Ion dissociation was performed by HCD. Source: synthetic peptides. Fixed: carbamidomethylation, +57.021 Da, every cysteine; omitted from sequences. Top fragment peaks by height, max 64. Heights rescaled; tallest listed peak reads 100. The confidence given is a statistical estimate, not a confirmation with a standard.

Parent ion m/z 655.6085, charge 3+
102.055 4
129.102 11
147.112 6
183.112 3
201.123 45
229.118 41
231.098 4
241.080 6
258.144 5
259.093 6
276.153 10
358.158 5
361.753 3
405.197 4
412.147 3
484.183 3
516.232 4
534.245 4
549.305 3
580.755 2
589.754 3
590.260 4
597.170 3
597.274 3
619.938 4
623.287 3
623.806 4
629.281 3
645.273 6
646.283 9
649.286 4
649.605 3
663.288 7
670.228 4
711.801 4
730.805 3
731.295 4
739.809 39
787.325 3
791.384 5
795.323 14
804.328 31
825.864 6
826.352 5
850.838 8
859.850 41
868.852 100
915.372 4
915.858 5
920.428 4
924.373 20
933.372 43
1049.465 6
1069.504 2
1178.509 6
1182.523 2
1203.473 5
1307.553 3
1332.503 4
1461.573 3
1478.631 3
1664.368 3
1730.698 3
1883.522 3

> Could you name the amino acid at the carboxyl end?
Lysine, K.

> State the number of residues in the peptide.
The peptide is 16 residues long.

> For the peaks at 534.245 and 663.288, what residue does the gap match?
The spacing comes out at 129.043. That corresponds to glutamate (E), residue mass 129.043.

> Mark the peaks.
868.852 y14^2+, 201.123 a2, 933.372 y15^2+, 229.118 b2, 859.850 y14-H2O^2+, 739.809 y12^2+, 804.328 y13^2+, 924.373 y15-H2O^2+, 795.323 y13-H2O^2+, 129.102 y1-H2O, 276.153 y2, 663.288 y5, 645.273 y5-H2O, 259.093 int. EE, 241.080 int. EE-H2O, 147.112 y1, 1049.465 y8, 1178.509 y9, 258.144 y2-H2O, 791.384 y6, 358.158 b3, 231.098 int. EE-CO, 102.055 imm. E, 516.232 y4-H2O, 731.295 y12-NH3^2+, 534.245 y4, 920.428 y7, 590.260 y9^2+ M+1, 405.197 y3, 787.325 b7, 730.805 y12-H2O^2+, 1461.573 y12-NH3, 1307.553 y10, 649.605 prec-H2O^3+, 1478.631 y12, 589.754 y9^2+, 580.755 y9-H2O^2+

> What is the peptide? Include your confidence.
  VEEEGNEEEEKEEEEK | confident, 99%

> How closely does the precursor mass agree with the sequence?
Calculation gives m/z 655.6079, hence an error of +0.9 ppm.

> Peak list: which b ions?
b2, b3 and b7.

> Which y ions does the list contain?
y1, y2, y3, y4, y5, y6, y7, y8, y9, y10, y12, y13, y14 and y15.